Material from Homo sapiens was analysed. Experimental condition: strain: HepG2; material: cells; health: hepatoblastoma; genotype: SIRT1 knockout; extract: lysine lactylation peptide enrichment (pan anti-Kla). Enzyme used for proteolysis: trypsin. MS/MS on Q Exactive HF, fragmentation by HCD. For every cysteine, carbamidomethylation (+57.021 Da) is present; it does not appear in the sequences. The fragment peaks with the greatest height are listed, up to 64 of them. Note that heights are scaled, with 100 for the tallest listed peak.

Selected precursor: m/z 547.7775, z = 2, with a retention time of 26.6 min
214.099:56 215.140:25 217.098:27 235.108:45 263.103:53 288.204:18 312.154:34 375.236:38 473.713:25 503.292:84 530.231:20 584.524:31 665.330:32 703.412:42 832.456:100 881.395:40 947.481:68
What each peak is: y2 +LR at 288.20 | y3 +S at 375.24 | y4 +Q at 503.29 | y5 +K[+72.0211] at 703.41 | y6 +E at 832.46 | y7 +D at 947.48 | b2 +FD at 263.10 | a2 at 235.11
Peptide call: FDEK[+72.0211]QSLR
Chance of being right: 0.90
Modified residues: lactylation on K4
Chemical formula: C47H75N13O17
Calculated monoisotopic mass: 1093.5404 Da
Matched intensity: 61%
Backbone bonds with an ion: 6 of 7
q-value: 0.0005
Protein match: Protein HEXIM1 (HEXIM1, O94992)
Taxon: Homo sapiens
Measured neutral mass: 1093.540 Da
Stretches of unproven order: L7-R8